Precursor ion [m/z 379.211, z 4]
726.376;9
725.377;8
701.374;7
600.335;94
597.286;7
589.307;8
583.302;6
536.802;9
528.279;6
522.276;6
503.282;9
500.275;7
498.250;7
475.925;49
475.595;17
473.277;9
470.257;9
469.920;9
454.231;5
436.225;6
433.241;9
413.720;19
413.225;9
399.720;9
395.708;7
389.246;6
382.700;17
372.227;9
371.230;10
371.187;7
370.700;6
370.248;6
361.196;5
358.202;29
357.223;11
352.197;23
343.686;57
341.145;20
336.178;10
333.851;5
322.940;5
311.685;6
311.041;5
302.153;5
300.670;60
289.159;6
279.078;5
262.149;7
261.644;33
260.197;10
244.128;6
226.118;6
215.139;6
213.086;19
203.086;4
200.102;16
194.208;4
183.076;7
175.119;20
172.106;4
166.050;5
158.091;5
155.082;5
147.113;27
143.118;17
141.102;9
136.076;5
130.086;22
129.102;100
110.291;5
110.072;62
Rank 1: AQELKDKTPDQLK
ID confidence: 0.99
Modifications: none
Chemical formula: C65H112N18O23
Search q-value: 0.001
Protein's organism: Paracoccus denitrificans
Peak assignments:
- y1-H2O+, 129.102
- y1-NH3+, 130.086
- y1+, 147.113
- a2+, 172.106
- b2-NH3+, 183.076
- b2+, 200.102
- y2+, 260.197
- y5++, 300.670
- internal-PDQ, 341.145
- y9+++, 358.202
- y3-NH3+, 371.230
- internal-PDQL, 454.231
- y4+, 503.282
- y9++, 536.802
- y5-NH3+, 583.302
- y5+, 600.335

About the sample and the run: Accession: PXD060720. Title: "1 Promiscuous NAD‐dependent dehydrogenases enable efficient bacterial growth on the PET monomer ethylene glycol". Organism(s): Paracoccus denitrificans SD1. Conditions of this sample: material: cells. enzyme=trypsin. MS/MS on Orbitrap Exploris 480, fragmentation by HCD.